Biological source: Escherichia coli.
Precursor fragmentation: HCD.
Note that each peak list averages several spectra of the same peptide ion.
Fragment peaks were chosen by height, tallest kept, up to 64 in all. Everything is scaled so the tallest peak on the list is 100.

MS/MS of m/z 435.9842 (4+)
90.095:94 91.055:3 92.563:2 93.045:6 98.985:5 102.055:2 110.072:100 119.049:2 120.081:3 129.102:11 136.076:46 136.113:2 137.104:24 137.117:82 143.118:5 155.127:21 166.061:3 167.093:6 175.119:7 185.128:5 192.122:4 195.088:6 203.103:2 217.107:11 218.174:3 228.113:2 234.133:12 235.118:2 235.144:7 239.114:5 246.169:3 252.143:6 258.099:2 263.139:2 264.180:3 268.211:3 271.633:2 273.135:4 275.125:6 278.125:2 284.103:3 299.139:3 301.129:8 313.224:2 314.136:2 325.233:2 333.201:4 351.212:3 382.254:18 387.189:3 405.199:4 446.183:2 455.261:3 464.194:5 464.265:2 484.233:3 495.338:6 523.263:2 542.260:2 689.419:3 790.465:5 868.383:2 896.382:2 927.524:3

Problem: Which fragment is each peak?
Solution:
155.127  y1 +K(+8.01)
268.211  y2 +I
325.233  y3 +G
382.254  y4 +G
495.338  y5 +I
689.419  y7 +GH
790.465  y8 +T
927.524  y9 +H
464.265  y9^2
252.143  b2 +DK(+8.01)
351.212  b3 +V
137.117  y1-18
455.261  y9-18^2
234.133  b2-18
235.118  b2-17
333.201  b3-18
464.194  internal YYH
110.072  immonium H
136.076  immonium Y

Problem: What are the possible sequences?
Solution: DK(+8.01)VYYHHTGHIGGIK(+8.01) [confident, 99%]

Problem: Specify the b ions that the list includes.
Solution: b2 and b3.

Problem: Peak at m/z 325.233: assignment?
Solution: That peak, m/z 325.233, is y3: the last 3 residues (GIK), charge 1+.

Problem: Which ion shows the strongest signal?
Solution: Peak at m/z 110.072, assigned immonium H: the immonium ion of histidine.

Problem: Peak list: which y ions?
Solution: y1, y2, y3, y4, y5, y7, y8 and y9.